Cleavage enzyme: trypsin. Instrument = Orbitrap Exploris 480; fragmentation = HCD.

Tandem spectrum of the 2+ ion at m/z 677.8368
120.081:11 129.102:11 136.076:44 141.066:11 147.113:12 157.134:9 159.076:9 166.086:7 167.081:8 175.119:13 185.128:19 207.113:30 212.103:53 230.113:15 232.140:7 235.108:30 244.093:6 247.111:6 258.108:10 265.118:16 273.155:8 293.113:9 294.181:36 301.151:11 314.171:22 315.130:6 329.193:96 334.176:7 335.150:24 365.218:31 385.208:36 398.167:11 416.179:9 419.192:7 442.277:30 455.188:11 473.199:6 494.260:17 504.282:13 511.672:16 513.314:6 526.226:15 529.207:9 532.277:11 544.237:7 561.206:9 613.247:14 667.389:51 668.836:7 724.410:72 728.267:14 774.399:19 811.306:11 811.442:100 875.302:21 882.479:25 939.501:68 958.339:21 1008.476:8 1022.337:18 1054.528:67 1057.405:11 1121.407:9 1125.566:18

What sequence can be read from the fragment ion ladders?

The neutral mass calculated from the precursor m/z 677.8368 and charge 2+ is 1353.659 Da.

The y-ion series, read from the C-terminus, with a start of 19.018 (water plus a proton):
y1 175.119: +156.101 = R
y2 232.140: +57.021 = G
y3 329.193: +97.053 = P
y4 442.277: +113.084 = L/I
y5 513.314: +71.037 = A
y7 667.389: +154.075 = tentatively G + P, order unknown
y8 724.410: +57.021 = G
y9 811.442: +87.032 = S
y10 882.479: +71.037 = A
y11 939.501: +57.022 = G
y12 1054.528: +115.027 = D
y13 1125.566: +71.038 = A
The gap from the last y ion to the whole peptide (MH+) is 229.10, which corresponds to tentatively Q + T, order unknown

b-ion series, N-terminus onward, starting at 1.007 (a proton):
b2 159.076: +158.069 = tentatively A + S, or G + T, order unknown
b3 230.113: +71.037 = A
b4 301.151: +71.038 = A
b5 416.179: +115.028 = D
b6 473.199: +57.020 = G
b7 544.237: +71.038 = A

Combined: <gap 158.069>AADGASG<gap 154.075>ALPGR. These steps give only the mass of each gap. L is written for L/I.

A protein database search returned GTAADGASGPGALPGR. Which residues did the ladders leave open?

158.069: GT, 158.069 by calculation
154.075: PG, 154.074 by calculation
The peptide's calculated mass is 1353.664 Da.

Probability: 0.99
Fragment matches:
y1 175.119
y2 232.140
y3 329.193
y4 442.277
y5 513.314
y7 667.389
y8 724.410
y9 811.442
y10 882.479
y11 939.501
y12 1054.528
y13 1125.566
b2 159.076
b3 230.113
b4 301.151
b5 416.179
b6 473.199
b7 544.237
b2-H2O 141.066
b3-H2O 212.103
b5-H2O 398.167
b6-H2O 455.188
b7-H2O 526.226
b13-H2O 1008.476
a4 273.155
prec-H2O^2+ 668.836
internal AL-CO 157.134
internal AL 185.128
internal ADG 244.093
internal AAD 258.108
internal AADG 315.130